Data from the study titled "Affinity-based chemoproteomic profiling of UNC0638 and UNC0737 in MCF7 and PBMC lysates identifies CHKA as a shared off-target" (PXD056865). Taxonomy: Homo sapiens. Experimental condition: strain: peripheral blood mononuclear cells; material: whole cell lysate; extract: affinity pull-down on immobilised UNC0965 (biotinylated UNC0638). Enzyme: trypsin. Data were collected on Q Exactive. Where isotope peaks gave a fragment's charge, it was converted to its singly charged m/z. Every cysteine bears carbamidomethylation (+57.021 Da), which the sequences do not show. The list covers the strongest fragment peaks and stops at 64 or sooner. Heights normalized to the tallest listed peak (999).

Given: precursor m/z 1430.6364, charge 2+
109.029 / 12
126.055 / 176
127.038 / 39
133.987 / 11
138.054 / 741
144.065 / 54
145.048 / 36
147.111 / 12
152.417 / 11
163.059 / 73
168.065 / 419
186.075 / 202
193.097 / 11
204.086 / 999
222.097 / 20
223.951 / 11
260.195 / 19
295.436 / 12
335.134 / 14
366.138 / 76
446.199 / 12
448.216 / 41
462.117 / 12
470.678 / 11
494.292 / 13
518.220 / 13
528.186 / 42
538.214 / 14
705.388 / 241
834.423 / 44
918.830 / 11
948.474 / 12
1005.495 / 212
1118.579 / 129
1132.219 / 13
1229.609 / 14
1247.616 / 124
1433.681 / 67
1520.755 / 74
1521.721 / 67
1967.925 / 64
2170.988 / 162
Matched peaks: 204.086 ox HexNAc, 138.054 ox HexNAc fragment, 168.065 ox HexNAc-2H2O, 705.388 y6, 1005.495 y9, 186.075 ox HexNAc-H2O, 2170.988 Y1, 1118.579 y10, 1247.616 y11, 366.138 ox HexHexNAc, 1433.681 y12, 1967.925 Y0, 144.065 ox HexNAc fragment, 834.423 y7, 528.186 ox Hex2HexNAc, 448.216 b4, 260.195 y2, 1229.609 y11-H2O, 335.134 b3, 518.220 b5-NH3, 494.292 y4, 147.111 y1, 948.474 y8, 446.199 int. PNSF, 193.097 a2
ID: GYN(+892.32)ISWELGNEPNSFLK
Confidence: fairly high, 90%
Modified residues: an N-glycan of composition HexNAc2Hex3 on N3
Formula: C124H186N24O53
Calculated monoisotopic mass: 2859.2597 Da
Matched intensity: 86%
Bond coverage: 12 of 16
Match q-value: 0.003
Protein match: Heparanase (HPSE, Q9Y251)
Precursor neutral mass: 2859.258 Da